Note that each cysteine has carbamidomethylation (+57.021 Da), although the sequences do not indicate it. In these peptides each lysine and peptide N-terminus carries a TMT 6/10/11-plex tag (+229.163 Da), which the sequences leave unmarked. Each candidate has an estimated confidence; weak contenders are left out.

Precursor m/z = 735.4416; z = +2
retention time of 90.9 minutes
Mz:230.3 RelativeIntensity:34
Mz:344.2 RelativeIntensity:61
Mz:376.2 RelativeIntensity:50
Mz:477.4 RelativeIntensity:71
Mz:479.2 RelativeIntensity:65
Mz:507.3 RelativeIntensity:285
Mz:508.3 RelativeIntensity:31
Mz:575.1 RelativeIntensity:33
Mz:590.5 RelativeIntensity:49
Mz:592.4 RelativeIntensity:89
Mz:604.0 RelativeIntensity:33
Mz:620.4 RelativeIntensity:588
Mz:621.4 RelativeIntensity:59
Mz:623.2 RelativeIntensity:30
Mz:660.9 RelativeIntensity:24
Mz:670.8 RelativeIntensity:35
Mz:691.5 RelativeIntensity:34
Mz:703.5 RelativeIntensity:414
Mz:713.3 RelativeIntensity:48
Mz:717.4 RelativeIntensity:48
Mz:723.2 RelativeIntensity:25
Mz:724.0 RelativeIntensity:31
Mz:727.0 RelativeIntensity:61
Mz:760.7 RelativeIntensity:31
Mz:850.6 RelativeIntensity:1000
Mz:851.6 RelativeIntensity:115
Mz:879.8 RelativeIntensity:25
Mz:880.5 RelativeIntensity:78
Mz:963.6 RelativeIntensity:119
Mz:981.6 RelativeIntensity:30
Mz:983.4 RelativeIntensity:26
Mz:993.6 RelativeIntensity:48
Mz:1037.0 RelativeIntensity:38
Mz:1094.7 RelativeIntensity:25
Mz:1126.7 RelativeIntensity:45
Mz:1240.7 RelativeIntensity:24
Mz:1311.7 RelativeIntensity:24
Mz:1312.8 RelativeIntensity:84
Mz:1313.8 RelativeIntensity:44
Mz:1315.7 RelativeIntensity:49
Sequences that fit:
1. NYIPYLTK (confidence 0.99)
Chemical formula: C65[13C]8H114N12[15N]2O17
Precursor mass error: -0.6 ppm
Matched intensity: 71%
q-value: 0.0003
Source protein: Sterile alpha motif domain-containing protein 9 (SAMD9, Q5K651)
Location: 1252-1259
Stretches of unproven order: none
Peak labels: y1 at 376.2, y2 at 477.4, y3 at 590.5, y5 at 850.6, y6 at 963.6, y7 at 1126.7, b1 at 344.2, b2 at 507.3, b3 at 620.4, b4 at 717.4, b5 at 880.5, b6 at 993.6, b7 at 1094.7, a2 at 479.2, a3 at 592.4, b2 isotope at 508.3, b3 isotope at 621.4, y5 isotope at 851.6

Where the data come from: This one is from Homo sapiens. Sample conditions: fraction: 2. The proteins had been digested by trypsin. The spectra come from Orbitrap Fusion Lumos, and fragmentation was by CID. Fragment tolerance: 0.5 m/z.